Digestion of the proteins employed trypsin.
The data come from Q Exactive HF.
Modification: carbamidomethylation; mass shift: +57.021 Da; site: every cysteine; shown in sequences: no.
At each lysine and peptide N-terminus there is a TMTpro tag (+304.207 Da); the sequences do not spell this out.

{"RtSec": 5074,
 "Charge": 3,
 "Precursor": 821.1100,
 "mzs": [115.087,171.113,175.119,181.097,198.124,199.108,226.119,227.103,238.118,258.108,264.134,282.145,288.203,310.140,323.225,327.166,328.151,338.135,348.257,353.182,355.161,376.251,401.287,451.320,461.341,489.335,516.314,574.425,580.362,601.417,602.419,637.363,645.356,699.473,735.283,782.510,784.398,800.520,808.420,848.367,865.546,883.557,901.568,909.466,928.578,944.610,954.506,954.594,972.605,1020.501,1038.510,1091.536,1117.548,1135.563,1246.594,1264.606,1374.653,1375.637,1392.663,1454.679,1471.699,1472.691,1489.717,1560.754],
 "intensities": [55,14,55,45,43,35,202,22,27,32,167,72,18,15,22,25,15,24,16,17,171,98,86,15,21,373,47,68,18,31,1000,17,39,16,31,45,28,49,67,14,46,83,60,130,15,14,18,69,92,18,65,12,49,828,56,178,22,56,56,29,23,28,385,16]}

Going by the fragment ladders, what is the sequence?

The precursor appears at m/z 821.1100 with charge 3+; its neutral mass is 2460.308 Da.

y ladder, read from the C-terminal end, beginning with water plus a proton (19.018):
y1 175.119: +156.101 = R
y2 288.203: +113.084 = L/I
y3 401.287: +113.084 = L/I
y4 516.314: +115.027 = D
y5 645.356: +129.042 = E
y6 808.420: +163.064 = Y
y7 909.466: +101.046 = T
y8 1038.510: +129.044 = E
y9 1135.563: +97.053 = P
y10 1264.606: +129.043 = E
y11 1392.663: +128.057 = Q
y12 1489.717: +97.054 = P
y13 1560.754: +71.037 = A
Difference between MH+ and the last y ion: 900.56 = a gap, left open

b ladder from the N-terminus, baseline proton = 1.007:
b1 376.251: +375.244 = A with the terminal +304.21
b2 489.335: +113.084 = L/I
b3 602.419: +113.084 = L/I
b4 699.473: +97.054 = P
b5 800.520: +101.047 = T
b6 901.568: +101.048 = T
b7 972.605: +71.037 = A

Peptide: ALIPTTAPQEPETYEDIIR | calculated mass: 2460.307 Da. The masses do not tell L from I, so that choice is not read from the ladders.

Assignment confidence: 99%
Peak identities: b3 (602.419), y9 (1135.563), y12 (1489.717), b2 (489.335), int. PQ (226.119), y10 (1264.606), int. PQE (355.161), y7 (909.466), b1 (376.251), b7 (972.605), y3 (401.287), b6-H2O (883.557), b7-H2O (954.594), a3 (574.425), y6 (808.420), y8 (1038.510), b6 (901.568), y11-NH3 (1375.637), y10-H2O (1246.594), y11 (1392.663), y1 (175.119), y9-H2O (1117.548), b5 (800.520), y4 (516.314), b5-H2O (782.510), int. PT-H2O (181.097), int. PQ-CO (198.124), y5 (645.356), int. PT (199.108), int. QE (258.108), int. PETYED (735.283), y12-NH3 (1472.691), y12-H2O (1471.699), int. EP (227.103), y11-H2O (1374.653), a2 (461.341), y8-H2O (1020.501), y2 (288.203), b4 (699.473), y13 (1560.754), a1 (348.257), int. PET-H2O (310.140), int. PET (328.151), a7 (944.610), int. PT-CO (171.113)